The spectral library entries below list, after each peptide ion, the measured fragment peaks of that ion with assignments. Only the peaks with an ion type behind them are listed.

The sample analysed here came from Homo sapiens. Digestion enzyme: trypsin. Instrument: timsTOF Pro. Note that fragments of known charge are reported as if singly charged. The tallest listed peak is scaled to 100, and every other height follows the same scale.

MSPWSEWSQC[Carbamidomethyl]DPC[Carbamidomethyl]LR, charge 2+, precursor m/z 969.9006
500.215 7.6 "internal-PWSE"
502.212 5.8 "b4"
545.282 40.6 "y4"
660.311 15.0 "y5"
686.292 8.6 "internal-PWSEW"
719.285 3.8 "y11²⁺"
820.346 8.6 "y6"
904.365 19.4 "b7"
948.419 13.7 "y7"
1035.439 24.5 "y8"
1221.516 15.8 "y9"
1394.509 4.3 "b11"
1720.722 100.0 "y13"
1938.792 65.2 "parent"
How sure: 99%

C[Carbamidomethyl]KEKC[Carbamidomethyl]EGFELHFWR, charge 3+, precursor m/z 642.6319
289.136 2.3 "b2"
418.173 2.2 "b3"
508.267 20.2 "y3"
546.277 3.6 "b4"
645.323 5.7 "y4"
758.410 5.7 "y5"
819.384 3.0 "y12²⁺"
887.468 2.3 "y6"
1168.487 3.6 "b9"
1925.885 100.0 "parent"
How sure: 99%

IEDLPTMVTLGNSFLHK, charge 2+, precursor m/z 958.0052
284.170 34.0 "y2"
358.162 100.0 "b3"
427.222 16.6 "internal-DLPT"
651.339 10.7 "b6-H2O"
669.346 10.3 "b6"
713.884 14.6 "y13-H2O²⁺"
745.407 16.4 "y6"
800.389 13.0 "b7"
802.422 71.9 "y7"
915.513 48.8 "y8"
1115.625 19.9 "y10"
1347.708 9.8 "y12"
1444.765 97.3 "y13"
How sure: 99%